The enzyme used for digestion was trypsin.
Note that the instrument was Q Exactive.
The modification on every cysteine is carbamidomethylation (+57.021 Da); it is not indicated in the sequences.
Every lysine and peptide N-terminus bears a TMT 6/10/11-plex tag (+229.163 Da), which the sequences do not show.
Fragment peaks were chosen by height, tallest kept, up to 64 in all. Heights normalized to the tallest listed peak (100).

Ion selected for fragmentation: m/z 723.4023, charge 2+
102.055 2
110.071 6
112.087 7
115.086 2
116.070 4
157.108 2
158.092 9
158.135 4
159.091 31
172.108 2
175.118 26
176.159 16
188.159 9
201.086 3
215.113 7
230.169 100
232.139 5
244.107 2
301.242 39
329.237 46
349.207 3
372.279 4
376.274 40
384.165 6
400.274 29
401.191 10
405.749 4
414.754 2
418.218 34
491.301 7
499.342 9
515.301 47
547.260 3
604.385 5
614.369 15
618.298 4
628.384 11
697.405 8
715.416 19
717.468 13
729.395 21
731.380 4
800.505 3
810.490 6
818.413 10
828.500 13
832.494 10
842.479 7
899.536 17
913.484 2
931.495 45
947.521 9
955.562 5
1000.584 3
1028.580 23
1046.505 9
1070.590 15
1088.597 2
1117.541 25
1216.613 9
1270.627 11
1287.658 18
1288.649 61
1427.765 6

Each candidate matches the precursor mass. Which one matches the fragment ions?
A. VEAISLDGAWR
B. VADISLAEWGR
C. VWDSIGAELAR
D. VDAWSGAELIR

Option B. Matched b and y ions stand at 3 for A, 16 for B, 4 for C and 5 for D.

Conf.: 99%
Fragment ions: 230.169: cleaved tag, 515.301: b3+, 329.237: b1+, 931.495: y8+, 301.242: a1+, 418.218: y3+, 159.091: imm W, 400.274: b2+, 175.118: y1+, 1028.580: b8+, 715.416: b5+, 899.536: b7+, 828.500: b6+, 628.384: b4+, 818.413: y7+, 401.191: y3-NH3+, 158.092: y1-NH3+, 697.405: b5-H2O+, 112.087: imm R-NH3, 215.113: y2-NH3+, 810.490: b6-H2O+, 232.139: y2+, 372.279: a2+, 618.298: y5+, 731.380: y6+, 800.505: a6+, 547.260: y4+, 201.086: internal AE, 1000.584: a8+, 102.055: imm E, 244.107: internal WG, 913.484: y8-H2O+, 157.108: y1-H2O+